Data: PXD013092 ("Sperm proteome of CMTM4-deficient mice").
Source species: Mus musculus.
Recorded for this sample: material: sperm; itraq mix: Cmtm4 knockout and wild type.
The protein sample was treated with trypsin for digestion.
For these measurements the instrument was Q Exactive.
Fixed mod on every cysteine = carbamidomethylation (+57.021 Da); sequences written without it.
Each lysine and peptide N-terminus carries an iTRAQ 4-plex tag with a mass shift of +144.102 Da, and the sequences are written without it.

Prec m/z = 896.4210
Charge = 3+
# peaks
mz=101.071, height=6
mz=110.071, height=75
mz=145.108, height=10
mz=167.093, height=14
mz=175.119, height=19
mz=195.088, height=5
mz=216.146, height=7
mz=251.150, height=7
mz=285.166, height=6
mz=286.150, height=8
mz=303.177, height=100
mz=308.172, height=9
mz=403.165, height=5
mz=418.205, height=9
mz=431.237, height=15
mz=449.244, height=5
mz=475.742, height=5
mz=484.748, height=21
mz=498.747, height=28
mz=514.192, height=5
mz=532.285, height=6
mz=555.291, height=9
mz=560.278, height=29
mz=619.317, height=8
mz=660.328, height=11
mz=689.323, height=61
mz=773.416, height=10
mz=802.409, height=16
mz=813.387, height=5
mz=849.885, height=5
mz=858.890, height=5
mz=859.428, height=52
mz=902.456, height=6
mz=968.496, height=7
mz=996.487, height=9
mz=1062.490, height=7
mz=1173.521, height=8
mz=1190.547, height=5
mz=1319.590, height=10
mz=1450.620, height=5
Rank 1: ASQEEIGHLQMEQCELLEDQR
P(correct): 0.99
Runners-up: none close
Mass error: -1.4 ppm
Intensity explained: 93%
Cleavages seen: 18 of 20
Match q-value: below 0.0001
Protein match: Coiled-coil domain-containing protein 136 (Ccdc136, Q3TVA9)
Residues: 550-570
Organism: Mus musculus
Measured neutral mass: 2686.241 Da
Residues the ladder does not order: L17-E18, D19-Q20
Fragment matches:
101.071  imm Q
110.071  imm H
145.108  cleaved tag
167.093  int. GH-CO
175.119  y_1
195.088  int. GH
216.146  b_1
251.150  int. HL
285.166  b_2-H2O
286.150  y_2-NH3
303.177  b_2
308.172  int. IGH
403.165  int. CEL
418.205  y_3
431.237  b_3
498.747  b_8(2+)
532.285  a_4
555.291  b_9(2+)
560.278  b_4
619.317  b_10(2+)
660.328  y_5
689.323  b_5
773.416  y_6
802.409  b_6
813.387  b_13(2+)
859.428  b_7
902.456  y_7
968.496  a_8
996.487  b_8
1062.490  y_8
1173.521  y_9-NH3
1190.547  y_9
1319.590  y_10
1450.620  y_11